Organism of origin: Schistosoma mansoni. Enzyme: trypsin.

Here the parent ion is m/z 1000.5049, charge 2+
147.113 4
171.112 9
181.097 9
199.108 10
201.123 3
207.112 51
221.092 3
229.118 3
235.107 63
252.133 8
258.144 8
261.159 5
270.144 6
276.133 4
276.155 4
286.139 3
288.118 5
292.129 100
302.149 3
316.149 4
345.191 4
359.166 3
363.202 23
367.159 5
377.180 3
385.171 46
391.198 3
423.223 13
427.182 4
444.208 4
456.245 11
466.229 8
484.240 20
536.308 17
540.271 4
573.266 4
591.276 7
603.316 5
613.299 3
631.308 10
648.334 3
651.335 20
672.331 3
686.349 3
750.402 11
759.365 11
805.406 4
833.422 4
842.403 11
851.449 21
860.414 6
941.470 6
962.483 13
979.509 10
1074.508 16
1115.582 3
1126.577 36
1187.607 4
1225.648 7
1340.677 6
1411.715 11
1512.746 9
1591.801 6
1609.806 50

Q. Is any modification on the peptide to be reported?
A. None.

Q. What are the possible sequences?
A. AYGVPTADVFQTVDLFEK 0.99

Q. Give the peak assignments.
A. y1 (147.113), internal PT-CO (171.112), internal PT-H2O (181.097), internal PT (199.108), internal TV (201.123), a2 (207.112), internal YG (221.092), internal DL (229.118), b2 (235.107), internal PTA-H2O (252.133), y2-H2O (258.144), internal LF (261.159), internal PTA (270.144), internal FQ (276.133), y2 (276.155), internal ADV (286.139), internal TAD (288.118), b3 (292.129), internal TVD (316.149), a4 (363.202), internal FQT (377.180), internal PTAD (385.171), b4 (391.198), y3 (423.223), internal QTVD (444.208), internal PTADV (484.240), y4 (536.308), internal PTADVF (631.308), y5 (651.335), y6 (750.402), y14²⁺ (805.406), y7 (851.449), y8-NH3 (962.483), y8 (979.509), y9 (1126.577), y10 (1225.648), y11 (1340.677), y12 (1411.715), y13 (1512.746), y14-H2O (1591.801), y14 (1609.806)

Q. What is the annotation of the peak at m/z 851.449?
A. m/z 851.449 = y7; the last 7 residues (TVDLFEK), charge 1+.

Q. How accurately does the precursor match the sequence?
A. The expected m/z is 1000.5042, making the error +0.7 ppm.

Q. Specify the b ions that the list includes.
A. b2, b3 and b4.